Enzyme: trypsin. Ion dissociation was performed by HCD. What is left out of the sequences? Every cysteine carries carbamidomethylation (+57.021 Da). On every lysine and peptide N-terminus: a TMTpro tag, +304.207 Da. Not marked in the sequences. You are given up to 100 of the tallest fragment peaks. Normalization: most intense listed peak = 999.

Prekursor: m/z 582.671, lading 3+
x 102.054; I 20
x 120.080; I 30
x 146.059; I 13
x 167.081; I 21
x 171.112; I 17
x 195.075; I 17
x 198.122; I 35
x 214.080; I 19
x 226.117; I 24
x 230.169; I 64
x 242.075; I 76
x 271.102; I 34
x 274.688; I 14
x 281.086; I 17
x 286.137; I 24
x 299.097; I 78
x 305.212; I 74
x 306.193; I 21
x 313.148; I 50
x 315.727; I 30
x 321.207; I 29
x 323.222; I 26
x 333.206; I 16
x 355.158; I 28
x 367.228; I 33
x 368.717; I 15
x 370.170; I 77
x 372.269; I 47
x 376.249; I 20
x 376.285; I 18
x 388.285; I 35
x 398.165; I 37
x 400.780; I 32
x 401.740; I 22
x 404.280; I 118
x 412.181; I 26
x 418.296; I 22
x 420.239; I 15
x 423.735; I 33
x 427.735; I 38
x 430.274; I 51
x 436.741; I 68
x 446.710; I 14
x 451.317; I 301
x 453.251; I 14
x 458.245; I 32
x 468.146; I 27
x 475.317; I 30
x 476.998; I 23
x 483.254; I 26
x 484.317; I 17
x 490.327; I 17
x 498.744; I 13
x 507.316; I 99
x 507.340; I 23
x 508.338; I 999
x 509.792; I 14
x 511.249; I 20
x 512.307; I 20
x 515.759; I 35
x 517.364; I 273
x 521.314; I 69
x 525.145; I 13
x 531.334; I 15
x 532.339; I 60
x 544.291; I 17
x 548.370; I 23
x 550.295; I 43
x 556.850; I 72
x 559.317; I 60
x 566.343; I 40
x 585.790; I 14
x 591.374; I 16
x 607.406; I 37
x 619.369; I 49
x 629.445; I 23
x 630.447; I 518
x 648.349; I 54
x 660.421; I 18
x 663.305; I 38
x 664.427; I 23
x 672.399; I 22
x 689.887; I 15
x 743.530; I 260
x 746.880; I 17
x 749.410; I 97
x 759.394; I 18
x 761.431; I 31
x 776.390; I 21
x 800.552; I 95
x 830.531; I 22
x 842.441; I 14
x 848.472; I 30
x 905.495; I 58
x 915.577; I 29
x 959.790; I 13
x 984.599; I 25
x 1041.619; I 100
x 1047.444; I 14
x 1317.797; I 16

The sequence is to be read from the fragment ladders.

A precursor at m/z 582.671 with charge 3+ means a neutral mass of 1744.991 Da.

y series, read from the C-terminus, starting from water plus a proton (19.018):
y1 451.317: +432.299 = K(+304.21)
y2 508.338: +57.021 = G
y3 607.406: +99.068 = V
y4 664.427: +57.021 = G
From the last y ion to the intact peptide (MH+): 1081.57 = an open gap

We read the b series from the N-terminus, starting from a proton (1.007):
b1 404.280: +403.273 = V with the terminal +304.21
b2 517.364: +113.084 = L/I
b3 630.447: +113.083 = L/I
b4 743.530: +113.083 = L/I
b5 800.552: +57.022 = G
b6 915.577: +115.025 = D

Given the precursor mass, the b ion at 915.577 and the y ion at 664.427 break bonds that are 167.00 apart: S(+79.97)

VIILGDS(ph)GVGK, calculated mass 1744.999 Da, is the peptide that was matched. The masses do not tell L from I, so that choice is not read from the ladders.

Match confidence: confident, 99%
Matched peaks: 171.11 = int. LG, 286.14 = int. LGD, 305.21 = whole tag, 367.23 = y5-H3PO4++, 376.29 = a1, 404.28 = b1, 451.32 = y1, 453.25 = y7-H3PO4++, 490.33 = y2-H2O, 508.34 = y2, 509.79 = y8-H3PO4++, 517.36 = b2, 607.41 = y3, 630.45 = b3, 664.43 = y4, 743.53 = b4, 800.55 = b5, 848.47 = y6-H3PO4, 905.50 = y7-H3PO4, 915.58 = b6, 984.60 = b7-H3PO4, 1041.62 = b8-H3PO4